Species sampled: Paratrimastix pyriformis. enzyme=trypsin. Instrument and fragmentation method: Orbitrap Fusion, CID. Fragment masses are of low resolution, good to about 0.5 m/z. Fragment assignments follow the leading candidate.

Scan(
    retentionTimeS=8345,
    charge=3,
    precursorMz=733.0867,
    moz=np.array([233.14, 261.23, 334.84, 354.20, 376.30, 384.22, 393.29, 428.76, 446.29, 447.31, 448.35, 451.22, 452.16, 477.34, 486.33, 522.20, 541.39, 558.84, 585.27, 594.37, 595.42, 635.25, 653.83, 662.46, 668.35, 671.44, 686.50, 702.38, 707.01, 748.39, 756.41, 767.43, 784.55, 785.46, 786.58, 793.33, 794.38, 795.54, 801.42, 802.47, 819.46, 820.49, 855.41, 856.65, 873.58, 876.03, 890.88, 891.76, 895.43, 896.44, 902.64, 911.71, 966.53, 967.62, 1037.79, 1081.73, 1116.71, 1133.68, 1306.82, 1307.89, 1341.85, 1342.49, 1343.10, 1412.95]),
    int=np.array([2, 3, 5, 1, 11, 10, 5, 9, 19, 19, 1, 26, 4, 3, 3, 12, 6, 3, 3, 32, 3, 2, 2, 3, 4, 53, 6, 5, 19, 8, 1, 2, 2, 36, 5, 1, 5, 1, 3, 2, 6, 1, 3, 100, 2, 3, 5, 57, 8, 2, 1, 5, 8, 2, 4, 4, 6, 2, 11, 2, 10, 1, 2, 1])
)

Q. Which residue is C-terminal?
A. Lysine, written K.

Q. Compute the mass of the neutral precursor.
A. Multiplying (m/z − 1.00728) by 3 gives a neutral mass of 2196.238 Da.

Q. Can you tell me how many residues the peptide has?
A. It has 16 residues.

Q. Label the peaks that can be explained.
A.
376.30: y1
594.37: y3
891.76: y6
446.29: y6^2
1081.73: y7
541.39: y7^2
1341.85: y9
671.44: y9^2
1412.95: y10
707.01: y10^2
486.33: b3
585.27: b4
686.50: b5
785.46: b6
428.76: b7^2
477.34: b8^2
1116.71: b9
558.84: b9^2
1306.82: b10
702.38: b11^2
876.03: b14^2
911.71: b15^2
873.58: y6-H2O
662.46: y9-H2O^2
856.65: b7 or y13^2
595.42: y3 M+1
786.58: b6 M+1
1307.89: b10 M+1

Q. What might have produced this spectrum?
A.
1) [TMT6plex]-AANVTVAPYW[Trp->Kynurenin]PSLFAK[TMT6plex] (90%)

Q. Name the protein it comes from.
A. 60S acidic ribosomal protein P1 (PAPYR_11748, A0ABQ8U5K9), residues 34 to 49.

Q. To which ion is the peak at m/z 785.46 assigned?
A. m/z 785.46 is identified as b6, representing the first 6 residues (AANVTV), charge 1+.